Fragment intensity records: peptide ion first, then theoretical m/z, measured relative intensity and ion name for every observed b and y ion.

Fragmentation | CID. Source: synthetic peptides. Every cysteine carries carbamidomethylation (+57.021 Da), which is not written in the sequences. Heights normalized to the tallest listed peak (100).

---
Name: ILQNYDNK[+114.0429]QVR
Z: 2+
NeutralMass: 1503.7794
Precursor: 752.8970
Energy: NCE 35
peaks:
  227.175: 4  # b2
  274.187: 12  # y2
  355.234: 12  # b3
  379.717: 2  # y5++
  402.246: 30  # y3
  437.230: 2  # y6++
  469.277: 9  # b4
  518.762: 7  # y7++
  575.784: 7  # y8++
  616.307: 3  # b9++
  639.813: 51  # y9++
  644.384: 22  # y4
  665.841: 1  # b10++
  696.355: 100  # y10++
  758.427: 29  # y5
  861.410: 5  # b7
  873.454: 78  # y6
  1036.517: 41  # y7
  1103.548: 11  # b8
  1150.560: 67  # y8
  1231.607: 7  # b9
  1278.619: 14  # y9
  1330.675: 17  # b10

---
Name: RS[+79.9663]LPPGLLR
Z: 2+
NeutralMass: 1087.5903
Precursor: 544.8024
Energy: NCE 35
peaks:
  175.119: 14  # y1
  288.203: 8  # y2
  324.107: 27  # b2
  326.711: 1  # y6++
  401.287: 3  # y3
  437.191: 7  # b3
  458.309: 3  # y4
  466.752: 4  # y8++
  534.244: 2  # b4
  555.361: 9  # y5
  652.414: 100  # y6
  688.318: 4  # b6
  765.498: 42  # y7
  801.402: 8  # b7
  914.486: 17  # b8
  932.497: 5  # y8

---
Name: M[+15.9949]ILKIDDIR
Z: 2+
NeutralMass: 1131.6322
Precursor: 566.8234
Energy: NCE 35
peaks:
  175.119: 31  # y1
  251.657: 6  # b4++
  261.127: 47  # b2
  288.203: 56  # y2
  308.199: 8  # b5++
  316.174: 5  # y5++
  374.211: 21  # b3
  380.222: 5  # y6++
  403.230: 78  # y3
  423.225: 5  # b7++
  436.764: 46  # y7++
  479.768: 22  # b8++
  493.306: 69  # y8++
  502.306: 100  # b4
  518.257: 76  # y4
  615.390: 16  # b5
  631.341: 73  # y5
  730.417: 73  # b6
  759.436: 15  # y6
  845.444: 51  # b7
  872.520: 73  # y7
  958.528: 17  # b8
  985.604: 31  # y8

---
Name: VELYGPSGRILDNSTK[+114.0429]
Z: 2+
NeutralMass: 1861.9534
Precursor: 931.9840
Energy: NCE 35
peaks:
  261.156: 4  # y1
  342.202: 12  # b3
  362.203: 31  # y2
  449.235: 30  # y3
  505.266: 6  # b4
  530.791: 1  # y8++
  562.287: 6  # b5
  563.278: 48  # y4
  651.344: 10  # y11++
  659.340: 3  # b6
  678.305: 50  # y5
  679.855: 46  # y12++
  707.870: 3  # b13++
  746.372: 8  # b7
  751.386: 3  # b14++
  761.386: 79  # y13++
  791.389: 31  # y6
  801.910: 7  # b15++
  803.393: 5  # b8
  817.928: 50  # y14++
  882.450: 12  # y15++
  904.473: 26  # y7
  959.495: 19  # b9
  1060.575: 5  # y8
  1072.579: 38  # b10
  1117.596: 17  # y9
  1185.663: 76  # b11
  1204.628: 5  # y10
  1300.690: 85  # b12
  1301.681: 100  # y11
  1358.702: 70  # y12
  1414.733: 25  # b13
  1501.765: 23  # b14
  1521.766: 12  # y13
  1602.812: 33  # b15
  1634.850: 3  # y14

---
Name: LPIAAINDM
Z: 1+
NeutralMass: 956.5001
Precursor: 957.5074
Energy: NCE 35
peaks:
  324.228: 7  # b3
  379.128: 4  # y3
  395.265: 9  # b4
  466.302: 74  # b5
  492.212: 5  # y4
  563.249: 18  # y5
  579.386: 72  # b6
  634.286: 20  # y6
  693.429: 36  # b7
  747.371: 4  # y7
  808.456: 100  # b8
  844.423: 12  # y8

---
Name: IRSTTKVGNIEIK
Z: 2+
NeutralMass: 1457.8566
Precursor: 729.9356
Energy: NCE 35
peaks:
  260.197: 15  # y2
  270.192: 10  # b2
  357.224: 5  # b3
  386.732: 2  # y7++
  389.239: 13  # y3
  422.256: 3  # b8++
  450.779: 3  # y8++
  458.272: 6  # b4
  479.277: 6  # b9++
  501.303: 2  # y9++
  502.324: 11  # y4
  535.819: 19  # b10++
  551.827: 3  # y10++
  559.320: 23  # b5
  595.343: 3  # y11++
  600.341: 65  # b11++
  616.366: 41  # y5
  656.883: 100  # b12++
  673.388: 46  # y6
  687.415: 44  # b6
  772.456: 17  # y7
  786.483: 48  # b7
  843.505: 12  # b8
  900.551: 12  # y8
  957.548: 22  # b9
  1001.599: 4  # y9
  1070.632: 33  # b10
  1102.647: 2  # y10
  1189.679: 22  # y11
  1199.674: 79  # b11
  1312.758: 13  # b12

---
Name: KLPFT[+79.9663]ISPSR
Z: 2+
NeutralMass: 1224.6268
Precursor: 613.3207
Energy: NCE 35
peaks:
  242.186: 14  # b2
  262.151: 1  # y2
  359.204: 16  # y3
  370.671: 1  # y6++
  434.222: 2  # b7++
  444.205: 63  # y7++
  446.236: 42  # y4
  482.749: 3  # b8++
  486.307: 3  # b4
  492.731: 100  # y8++
  526.265: 2  # b9++
  549.273: 63  # y9++
  559.320: 35  # y5
  667.321: 2  # b5
  740.334: 5  # y6
  780.406: 9  # b6
  867.438: 5  # b7
  887.402: 22  # y7
  984.455: 56  # y8
  1051.522: 2  # b9
  1097.539: 6  # y9

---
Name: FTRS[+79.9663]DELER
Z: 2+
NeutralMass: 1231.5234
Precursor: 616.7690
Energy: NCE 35
peaks:
  175.119: 11  # y1
  249.123: 2  # b2
  286.615: 5  # b4++
  304.162: 12  # y2
  331.161: 8  # y5++
  344.129: 3  # b5++
  405.224: 18  # b3
  408.650: 3  # b6++
  414.660: 5  # y6++
  417.246: 41  # y3
  465.192: 2  # b7++
  492.711: 17  # y7++
  529.713: 7  # b8++
  543.235: 26  # y8++
  546.288: 100  # y4
  572.223: 26  # b4
  661.315: 22  # y5
  687.250: 33  # b5
  816.292: 22  # b6
  828.313: 16  # y6
  929.376: 11  # b7
  984.415: 2  # y7
  1058.419: 21  # b8
  1085.462: 2  # y8

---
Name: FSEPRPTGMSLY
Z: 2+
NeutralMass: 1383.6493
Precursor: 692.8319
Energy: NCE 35
peaks:
  235.108: 1  # b2
  295.165: 7  # y2
  364.150: 3  # b3
  382.197: 3  # y3
  502.237: 3  # b9++
  511.260: 10  # y9++
  545.753: 13  # b10++
  570.259: 3  # y5
  575.782: 4  # y10++
  602.295: 100  # b11++
  617.304: 8  # b5
  619.298: 2  # y11++
  768.360: 6  # y7
  815.405: 5  # b7
  872.426: 2  # b8
  1003.467: 20  # b9
  1021.514: 23  # y9
  1090.499: 16  # b10
  1150.556: 4  # y10
  1203.583: 10  # b11

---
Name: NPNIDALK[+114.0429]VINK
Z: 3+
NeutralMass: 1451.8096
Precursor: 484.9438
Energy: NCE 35
peaks:
  147.113: 2  # y1
  212.103: 2  # b2
  237.158: 1  # y4++
  261.156: 9  # y2
  326.146: 2  # b3
  358.227: 14  # y5++
  374.240: 14  # y3
  414.769: 5  # y6++
  439.230: 3  # b4
  450.287: 18  # y7++
  473.308: 100  # y4
  507.801: 3  # y8++
  540.296: 3  # b9++
  554.257: 4  # b5
  564.343: 4  # y9++
  596.838: 4  # b10++
  621.364: 8  # y10++
  625.294: 8  # b6
  653.859: 6  # b11++
  669.891: 16  # y11++
  715.446: 6  # y5
  738.378: 7  # b7

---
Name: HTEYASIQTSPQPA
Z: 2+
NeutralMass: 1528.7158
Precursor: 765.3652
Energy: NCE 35
peaks:
  412.219: 57  # y4
  499.251: 36  # y5
  531.220: 21  # b4
  600.299: 29  # y6
  602.257: 50  # b5
  672.315: 21  # b12++
  689.289: 14  # b6
  720.841: 50  # b13++
  728.357: 86  # y7
  802.373: 71  # b7
  841.441: 14  # y8
  928.473: 14  # y9
  930.432: 36  # b8
  1031.479: 36  # b9
  1118.511: 100  # b10
  1343.623: 100  # b12

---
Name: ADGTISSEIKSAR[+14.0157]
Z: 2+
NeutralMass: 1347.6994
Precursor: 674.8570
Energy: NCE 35
peaks:
  244.093: 2  # b3
  260.172: 2  # y2
  345.140: 4  # b4
  347.204: 12  # y3
  359.216: 1  # y6++
  402.732: 3  # y7++
  446.248: 12  # y8++
  458.225: 5  # b5
  475.299: 13  # y4
  502.790: 19  # y9++
  545.257: 4  # b6
  553.314: 100  # y10++
  581.825: 89  # y11++
  588.383: 16  # y5
  632.289: 4  # b7
  639.338: 10  # y12++
  717.425: 13  # y6
  761.331: 3  # b8
  804.457: 22  # y7
  874.415: 4  # b9
  891.489: 64  # y8
  1002.510: 4  # b10
  1004.573: 13  # y9
  1089.542: 2  # b11
  1105.621: 3  # y10
  1160.579: 3  # b12

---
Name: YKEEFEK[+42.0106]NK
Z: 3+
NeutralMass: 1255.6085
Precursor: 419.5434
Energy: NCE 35
peaks:
  147.113: 3  # y1
  216.134: 3  # y3++
  261.156: 19  # y2
  275.629: 6  # b4++
  280.656: 5  # y4++
  292.166: 10  # b2
  349.163: 40  # b5++
  354.190: 21  # y5++
  413.685: 100  # b6++
  431.261: 78  # y3
  483.232: 4  # y7++
  498.737: 9  # b7++
  547.280: 29  # y8++
  550.251: 15  # b4
  555.759: 7  # b8++
  560.304: 53  # y4
  697.319: 12  # b5
  707.372: 5  # y5
  826.362: 3  # b6

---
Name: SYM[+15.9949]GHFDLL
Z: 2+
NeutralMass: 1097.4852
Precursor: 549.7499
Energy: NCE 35
peaks:
  245.186: 15  # y2
  251.103: 6  # b2
  351.184: 1  # y6++
  360.213: 2  # y3
  398.138: 3  # b3
  424.702: 3  # y7++
  427.661: 10  # b7++
  484.203: 100  # b8++
  506.234: 8  # y8++
  507.281: 9  # y4
  592.218: 9  # b5
  701.362: 10  # y6
  739.287: 8  # b6
  848.397: 27  # y7
  854.314: 26  # b7
  967.398: 54  # b8